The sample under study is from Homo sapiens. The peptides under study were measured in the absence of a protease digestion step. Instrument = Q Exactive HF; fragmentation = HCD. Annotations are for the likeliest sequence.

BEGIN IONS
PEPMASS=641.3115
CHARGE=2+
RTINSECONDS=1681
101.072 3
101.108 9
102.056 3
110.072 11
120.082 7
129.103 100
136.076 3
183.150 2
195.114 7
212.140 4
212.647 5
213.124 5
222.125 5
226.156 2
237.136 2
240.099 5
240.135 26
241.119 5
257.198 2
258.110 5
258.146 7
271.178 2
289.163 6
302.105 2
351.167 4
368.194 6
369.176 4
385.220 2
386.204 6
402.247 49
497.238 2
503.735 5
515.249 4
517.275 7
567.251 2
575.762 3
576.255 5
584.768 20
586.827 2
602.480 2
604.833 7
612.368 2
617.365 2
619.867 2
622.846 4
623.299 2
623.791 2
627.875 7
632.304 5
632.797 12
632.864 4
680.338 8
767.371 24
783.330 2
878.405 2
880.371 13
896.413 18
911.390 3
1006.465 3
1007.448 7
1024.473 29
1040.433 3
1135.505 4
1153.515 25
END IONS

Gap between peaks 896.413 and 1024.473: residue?
A difference of 128.060 is observed; it matches glutamine (Q), residue mass 128.059.

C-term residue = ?
It is leucine or isoleucine (L/I).

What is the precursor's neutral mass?
From (m/z − 1.00728) × 2 we get 1280.608 Da.

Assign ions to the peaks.
* 402.25 = y3 +NRL
* 517.28 = y4 +D
* 680.34 = y5 +Y
* 767.37 = y6 +S
* 896.41 = y7 +E
* 1024.47 = y8 +Q
* 1153.52 = y9 +E
* 258.15 = b2 +KE
* 386.20 = b3 +Q
* 515.25 = b4 +E
* 880.37 = b7 +SYD
* 575.76 = b9++ +NR
* 271.18 = y2-NH3
* 385.22 = y3-NH3
* 878.41 = y7-H2O
* 1006.47 = y8-H2O
* 1007.45 = y8-NH3
* 503.74 = y8-H2O++
* 1135.51 = y9-H2O
* 240.14 = b2-H2O
* 241.12 = b2-NH3
* 368.19 = b3-H2O
* 369.18 = b3-NH3
* 497.24 = b4-H2O
* 567.25 = b9-NH3++
* 101.11 = a1
* 632.30 = precursor-H2O++
* 632.80 = precursor-NH3++
* 240.10 = internal-EQ-H2O
* 258.11 = internal-EQ
* 101.07 = immonium Q
* 102.06 = immonium E
* 136.08 = immonium Y

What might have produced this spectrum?
KEQESYDNRL (prob. 99%)

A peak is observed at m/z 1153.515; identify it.
The peak at m/z 1153.515 belongs to y9, i.e. the last 9 residues (EQESYDNRL), charge 1+.